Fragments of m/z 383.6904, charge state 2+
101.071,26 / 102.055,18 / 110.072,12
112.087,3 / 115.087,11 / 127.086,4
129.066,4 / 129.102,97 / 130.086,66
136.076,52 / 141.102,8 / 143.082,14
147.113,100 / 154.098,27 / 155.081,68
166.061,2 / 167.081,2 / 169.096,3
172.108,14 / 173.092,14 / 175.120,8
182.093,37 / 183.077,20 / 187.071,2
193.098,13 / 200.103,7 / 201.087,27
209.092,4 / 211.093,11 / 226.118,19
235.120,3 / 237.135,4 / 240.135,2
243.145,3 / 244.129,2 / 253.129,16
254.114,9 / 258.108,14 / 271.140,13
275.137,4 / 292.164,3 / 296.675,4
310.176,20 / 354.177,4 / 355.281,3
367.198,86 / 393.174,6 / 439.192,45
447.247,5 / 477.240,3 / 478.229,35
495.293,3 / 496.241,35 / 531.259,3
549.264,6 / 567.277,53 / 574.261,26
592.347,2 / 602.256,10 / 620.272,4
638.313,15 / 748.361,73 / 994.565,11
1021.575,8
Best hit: QAAEGYK - very strong
Explained intensity: 71% | From protein: Surfactin synthase subunit 1 (srfAA, P27206) | Position in protein: 1228-1234 | Species: Bacillus subtilis | Measured neutral mass: 765.366 Da | Residues whose order the peaks leave open: none
Fragment annotation:
101.071,26 [a1] / 102.055,18 [imm E] / 110.072,12 [n/a]
112.087,3 [n/a] / 115.087,11 [int. AA-28] / 127.086,4 [n/a]
129.066,4 [n/a] / 129.102,97 [y1-18] / 130.086,66 [y1-17]
136.076,52 [imm Y] / 141.102,8 [n/a] / 143.082,14 [int. AA]
147.113,100 [y1] / 154.098,27 [n/a] / 155.081,68 [n/a]
166.061,2 [n/a] / 167.081,2 [n/a] / 169.096,3 [n/a]
172.108,14 [a2] / 173.092,14 [int. AE-28] / 175.120,8 [n/a]
182.093,37 [b2-18] / 183.077,20 [b2-17] / 187.071,2 [int. EG]
193.098,13 [n/a] / 200.103,7 [b2] / 201.087,27 [int. AE]
209.092,4 [n/a] / 211.093,11 [n/a] / 226.118,19 [n/a]
235.120,3 [n/a] / 237.135,4 [n/a] / 240.135,2 [n/a]
243.145,3 [a3] / 244.129,2 [n/a] / 253.129,16 [b3-18]
254.114,9 [b3-17] / 258.108,14 [int. AEG] / 271.140,13 [b3]
275.137,4 [y5-18^2+] / 292.164,3 [y2-18] / 296.675,4 [n/a]
310.176,20 [y2] / 354.177,4 [n/a] / 355.281,3 [n/a]
367.198,86 [y3] / 393.174,6 [n/a] / 439.192,45 [b5-18]
447.247,5 [n/a] / 477.240,3 [n/a] / 478.229,35 [y4-18]
495.293,3 [n/a] / 496.241,35 [y4] / 531.259,3 [n/a]
549.264,6 [y5-18] / 567.277,53 [y5] / 574.261,26 [n/a]
592.347,2 [n/a] / 602.256,10 [b6-18] / 620.272,4 [b6]
638.313,15 [y6] / 748.361,73 [n/a] / 994.565,11 [n/a]
1021.575,8 [n/a]

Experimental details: The specimen is from Bacillus subtilis subsp. subtilis str. 168. Recorded for this sample: strain: 168. Peptides were produced with trypsin as the protease. Recorded on Q Exactive.